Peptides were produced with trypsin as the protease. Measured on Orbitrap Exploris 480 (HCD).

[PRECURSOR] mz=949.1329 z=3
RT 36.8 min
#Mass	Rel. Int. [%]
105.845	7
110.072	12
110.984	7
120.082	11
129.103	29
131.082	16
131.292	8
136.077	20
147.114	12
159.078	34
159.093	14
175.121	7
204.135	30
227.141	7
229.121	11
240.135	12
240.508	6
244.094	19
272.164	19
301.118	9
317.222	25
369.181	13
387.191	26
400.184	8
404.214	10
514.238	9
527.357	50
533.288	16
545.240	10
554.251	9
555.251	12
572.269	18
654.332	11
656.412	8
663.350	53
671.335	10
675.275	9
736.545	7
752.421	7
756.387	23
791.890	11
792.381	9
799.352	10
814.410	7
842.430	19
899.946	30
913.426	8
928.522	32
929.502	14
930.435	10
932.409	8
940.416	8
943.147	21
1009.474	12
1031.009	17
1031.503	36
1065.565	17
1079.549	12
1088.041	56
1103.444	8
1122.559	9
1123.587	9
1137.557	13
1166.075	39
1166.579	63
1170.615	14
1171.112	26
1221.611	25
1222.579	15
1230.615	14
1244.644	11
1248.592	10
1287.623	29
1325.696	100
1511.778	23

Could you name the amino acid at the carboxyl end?
Residue: lysine (K).

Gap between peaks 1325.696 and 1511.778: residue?
The difference is 186.082, which corresponds to tryptophan (W), residue mass 186.079.

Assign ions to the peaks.
110.072: Imm-H; 129.103: y1-18; 131.082: a2; 136.077: Imm-Y; 147.114: y1; 159.078: b2; 159.093: Imm-W; 204.135: y2; 229.121: internal ID; 244.094: internal DQ; 272.164: b3; 301.118: internal DQG; 317.222: y3; 369.181: b4-18; 387.191: b4; 400.184: internal DQGV; 527.357: y5; 533.288: y11^2+; 554.251: b6-18; 555.251: b6-17; 572.269: b6; 654.332: y13-18^2+; 663.350: y13^2+; 671.335: b7; 756.387: y14^2+; 791.890: y15^2+; 842.430: y16^2+; 899.946: y17^2+; 928.522: y10; 930.435: b9-18; 1031.009: y19^2+; 1031.503: y19^2+ 13C; 1065.565: y11; 1088.041: y20^2+; 1137.557: y21^2+; 1166.075: y22^2+; 1166.579: y22^2+ 13C; 1221.611: y23-17^2+; 1287.623: y24^2+; 1325.696: y13; 1511.778: y14

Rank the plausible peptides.
SAIDQGVNYVDTAWPYHGGASEPLLGK
Confidence: confident, 99%

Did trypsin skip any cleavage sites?
None were missed.

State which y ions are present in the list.
y1, y2, y3, y5, y10, y11, y13, y14, y15, y16, y17, y19, y20, y21, y22 and y24.